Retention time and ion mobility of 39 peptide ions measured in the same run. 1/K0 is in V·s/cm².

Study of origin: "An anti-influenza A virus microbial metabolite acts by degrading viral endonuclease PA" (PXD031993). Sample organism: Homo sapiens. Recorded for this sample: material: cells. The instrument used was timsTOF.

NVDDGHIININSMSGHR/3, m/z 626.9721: 31.5 min, 1/K0 0.902
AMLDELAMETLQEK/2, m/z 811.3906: 69.9 min, 1/K0 1.081
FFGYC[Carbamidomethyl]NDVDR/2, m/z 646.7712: 37.1 min, 1/K0 0.949
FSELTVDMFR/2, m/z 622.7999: 63.0 min, 1/K0 0.931
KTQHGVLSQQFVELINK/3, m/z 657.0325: 46.8 min, 1/K0 0.868
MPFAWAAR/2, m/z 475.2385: 49.6 min, 1/K0 0.827
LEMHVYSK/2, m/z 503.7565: 16.2 min, 1/K0 0.862
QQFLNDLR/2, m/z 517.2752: 35.7 min, 1/K0 0.882
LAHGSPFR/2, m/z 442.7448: 6.6 min, 1/K0 0.835
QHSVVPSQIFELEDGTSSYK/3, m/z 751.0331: 56.5 min, 1/K0 0.931
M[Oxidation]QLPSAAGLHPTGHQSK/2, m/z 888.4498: 15.8 min, 1/K0 1.119
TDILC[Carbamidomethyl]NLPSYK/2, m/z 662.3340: 50.5 min, 1/K0 0.954
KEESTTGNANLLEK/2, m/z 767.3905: 13.6 min, 1/K0 1.019
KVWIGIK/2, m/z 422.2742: 26.9 min, 1/K0 0.784
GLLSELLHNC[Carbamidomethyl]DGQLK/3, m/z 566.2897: 62.9 min, 1/K0 0.804
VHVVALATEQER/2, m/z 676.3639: 21.5 min, 1/K0 0.977
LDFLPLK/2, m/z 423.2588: 61.3 min, 1/K0 0.791
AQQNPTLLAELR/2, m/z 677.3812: 48.0 min, 1/K0 0.994
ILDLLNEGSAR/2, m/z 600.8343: 49.8 min, 1/K0 0.912
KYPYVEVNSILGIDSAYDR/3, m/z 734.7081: 65.5 min, 1/K0 0.915
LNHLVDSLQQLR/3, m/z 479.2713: 42.7 min, 1/K0 0.787
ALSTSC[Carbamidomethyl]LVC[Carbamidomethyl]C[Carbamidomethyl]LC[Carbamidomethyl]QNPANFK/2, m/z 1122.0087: 60.6 min, 1/K0 1.258
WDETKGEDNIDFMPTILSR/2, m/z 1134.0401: 69.5 min, 1/K0 1.247
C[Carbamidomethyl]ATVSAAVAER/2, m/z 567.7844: 15.4 min, 1/K0 0.882
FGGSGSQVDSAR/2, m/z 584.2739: 9.4 min, 1/K0 0.912
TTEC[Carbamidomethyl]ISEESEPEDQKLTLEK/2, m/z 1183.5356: 29.8 min, 1/K0 1.269
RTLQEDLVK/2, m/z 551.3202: 18.3 min, 1/K0 0.906
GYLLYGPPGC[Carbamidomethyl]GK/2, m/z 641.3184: 42.4 min, 1/K0 0.955
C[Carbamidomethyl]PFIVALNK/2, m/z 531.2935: 48.3 min, 1/K0 0.872
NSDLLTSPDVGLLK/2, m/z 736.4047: 60.6 min, 1/K0 1.021
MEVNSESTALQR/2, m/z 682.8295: 20.0 min, 1/K0 0.981
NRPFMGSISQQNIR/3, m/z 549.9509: 28.8 min, 1/K0 0.884
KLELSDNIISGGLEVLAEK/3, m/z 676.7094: 77.0 min, 1/K0 0.957
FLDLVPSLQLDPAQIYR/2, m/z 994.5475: 85.8 min, 1/K0 1.192
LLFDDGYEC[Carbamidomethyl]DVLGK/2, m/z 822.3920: 64.5 min, 1/K0 1.077
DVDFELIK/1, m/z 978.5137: 55.4 min, 1/K0 1.243
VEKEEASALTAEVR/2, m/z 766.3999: 22.2 min, 1/K0 1.031
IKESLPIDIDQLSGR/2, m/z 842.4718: 55.8 min, 1/K0 1.102
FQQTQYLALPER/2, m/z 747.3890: 46.1 min, 1/K0 1.003